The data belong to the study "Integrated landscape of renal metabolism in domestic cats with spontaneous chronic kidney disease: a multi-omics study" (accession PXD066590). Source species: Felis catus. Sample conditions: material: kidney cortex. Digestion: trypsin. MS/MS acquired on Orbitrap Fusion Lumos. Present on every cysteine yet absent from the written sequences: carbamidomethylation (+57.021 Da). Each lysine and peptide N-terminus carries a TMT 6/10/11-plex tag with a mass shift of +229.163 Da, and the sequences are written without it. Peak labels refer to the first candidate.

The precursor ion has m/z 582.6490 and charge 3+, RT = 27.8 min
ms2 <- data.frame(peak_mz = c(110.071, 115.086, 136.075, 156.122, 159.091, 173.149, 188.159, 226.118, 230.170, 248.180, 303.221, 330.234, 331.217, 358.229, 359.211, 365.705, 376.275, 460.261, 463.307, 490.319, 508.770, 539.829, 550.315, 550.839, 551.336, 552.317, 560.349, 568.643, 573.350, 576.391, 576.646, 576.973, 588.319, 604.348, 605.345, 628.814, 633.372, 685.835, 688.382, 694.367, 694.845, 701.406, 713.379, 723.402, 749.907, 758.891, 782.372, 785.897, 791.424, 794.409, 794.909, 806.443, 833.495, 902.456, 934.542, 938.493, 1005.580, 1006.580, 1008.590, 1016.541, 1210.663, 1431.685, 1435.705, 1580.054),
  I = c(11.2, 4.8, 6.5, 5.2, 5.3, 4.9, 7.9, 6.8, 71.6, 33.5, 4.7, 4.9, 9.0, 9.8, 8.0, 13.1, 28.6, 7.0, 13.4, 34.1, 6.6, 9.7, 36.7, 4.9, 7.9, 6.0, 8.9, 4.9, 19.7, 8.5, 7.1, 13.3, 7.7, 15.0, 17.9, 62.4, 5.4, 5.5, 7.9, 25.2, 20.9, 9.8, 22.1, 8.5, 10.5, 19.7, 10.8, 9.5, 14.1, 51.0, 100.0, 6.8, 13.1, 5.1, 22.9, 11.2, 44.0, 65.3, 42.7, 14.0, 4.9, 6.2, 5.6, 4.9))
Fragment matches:
mz,ion
376.275,y1
490.319,y2
605.345,y3
791.424,y4
1016.541,y6
508.770,y6 2+
694.367,y10 2+
359.211,b1
365.705,b5 2+
628.814,b9 2+
685.835,b10 2+
588.319,y3-NH3
902.456,y5-NH3
713.379,b5-NH3
938.493,b7-NH3
331.217,a1
576.646,p-H2O 3+
576.973,p-NH3 3+
159.091,Imm-W
230.170,cleaved tag
Ranked matches: {"EAGSRPQWDNK": 0.99}
Modifications: only the fixed ones | Chemical formula: C70[13C]8H122N20[15N]2O23 | Monoisotopic mass: 1744.9262 Da | Precursor mass error: -0.6 ppm | Cleavages seen: 6 of 10 | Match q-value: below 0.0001 | Protein match: Transporter (SLC6A19, A0ABI7VQ51) | Protein positions: 28-38 | Organism: Felis catus | Precursor neutral mass: 1744.925 Da | Residues whose order the peaks leave open: A2-R5, P6-Q7